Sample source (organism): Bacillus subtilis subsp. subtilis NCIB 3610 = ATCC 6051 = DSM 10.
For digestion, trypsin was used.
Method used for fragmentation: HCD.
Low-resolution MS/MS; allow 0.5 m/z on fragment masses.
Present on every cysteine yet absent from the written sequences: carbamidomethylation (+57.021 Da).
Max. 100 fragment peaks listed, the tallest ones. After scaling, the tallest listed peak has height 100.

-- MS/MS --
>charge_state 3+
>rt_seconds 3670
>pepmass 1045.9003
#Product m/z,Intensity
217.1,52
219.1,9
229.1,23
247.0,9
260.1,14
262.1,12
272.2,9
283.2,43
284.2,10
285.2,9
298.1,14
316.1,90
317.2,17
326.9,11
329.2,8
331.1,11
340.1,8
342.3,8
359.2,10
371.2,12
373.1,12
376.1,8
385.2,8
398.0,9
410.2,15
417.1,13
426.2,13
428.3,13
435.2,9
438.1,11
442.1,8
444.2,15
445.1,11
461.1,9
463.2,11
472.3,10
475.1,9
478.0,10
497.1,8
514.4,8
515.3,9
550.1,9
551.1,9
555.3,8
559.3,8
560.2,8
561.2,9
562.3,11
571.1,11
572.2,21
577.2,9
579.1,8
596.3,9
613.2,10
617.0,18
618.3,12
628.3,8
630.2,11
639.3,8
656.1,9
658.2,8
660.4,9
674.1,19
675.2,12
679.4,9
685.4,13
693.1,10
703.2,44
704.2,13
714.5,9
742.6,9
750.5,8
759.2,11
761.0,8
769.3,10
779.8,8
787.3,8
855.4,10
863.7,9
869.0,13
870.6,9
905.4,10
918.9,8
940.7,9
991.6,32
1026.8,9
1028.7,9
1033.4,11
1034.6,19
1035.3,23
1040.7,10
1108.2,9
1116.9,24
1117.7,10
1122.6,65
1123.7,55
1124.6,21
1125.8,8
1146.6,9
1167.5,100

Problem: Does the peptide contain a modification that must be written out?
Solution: No reportable modification.

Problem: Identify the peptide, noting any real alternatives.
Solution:
  TDVFNGGITYSGSTISMPGKPGLGIIGAALLK	99%

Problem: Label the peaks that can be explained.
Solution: 316.1 [b3] | 1122.6 [y12] | 1123.7 [y12 iso1] | 217.1 [b2] | 703.2 [y15(2+)] | 572.2 [y6] | 1034.6 [y22(2+)] | 444.2 [y4] | 260.1 [y2] | 685.4 [y7] | 426.2 [y4-H2O] | 373.1 [y3] | 463.2 [b4] | 855.4 [y9] | 905.4 [b9] | 577.2 [b5] | 515.3 [y5] | 555.3 [y6-NH3] | 559.3 [b5-H2O] | 918.9 [y19(2+)] | 787.3 [b8-NH3]